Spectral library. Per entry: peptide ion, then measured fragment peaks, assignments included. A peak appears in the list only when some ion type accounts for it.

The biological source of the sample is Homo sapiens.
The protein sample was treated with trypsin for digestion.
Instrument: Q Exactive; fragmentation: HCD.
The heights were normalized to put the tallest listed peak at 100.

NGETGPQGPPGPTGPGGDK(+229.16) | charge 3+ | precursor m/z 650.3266
101.071 : 3 = immonium Q
102.056 : 11 = immonium E
144.077 : 5 = a2
172.072 : 12 = b2
212.103 : 7 = internal GPG
230.171 : 100 = tag ion
238.119 : 11 = internal TGP-H2O
252.135 : 8 = internal GPP
256.130 : 6 = internal TGP
283.140 : 11 = internal GPQ
284.088 : 7 = b3-NH3
301.115 : 10 = b3
309.156 : 8 = internal GPPG
327.132 : 3 = internal PGGD
340.162 : 3 = internal GPQG
351.704 : 26 = y5++
376.277 : 81 = y1
380.213 : 7 = y6++
384.191 : 3 = internal TGPQ
402.162 : 3 = b4
491.305 : 14 = y2
507.257 : 8 = internal PPGPTG
547.296 : 3 = y10-H2O++
548.327 : 27 = y3
556.303 : 10 = y10++
604.828 : 18 = y11++
605.346 : 61 = y4
702.399 : 47 = y5
723.303 : 3 = b8-H2O
759.421 : 25 = y6
842.448 : 3 = y7-H2O
860.459 : 9 = y7
1071.488 : 3 = b12-H2O
Match confidence: 0.99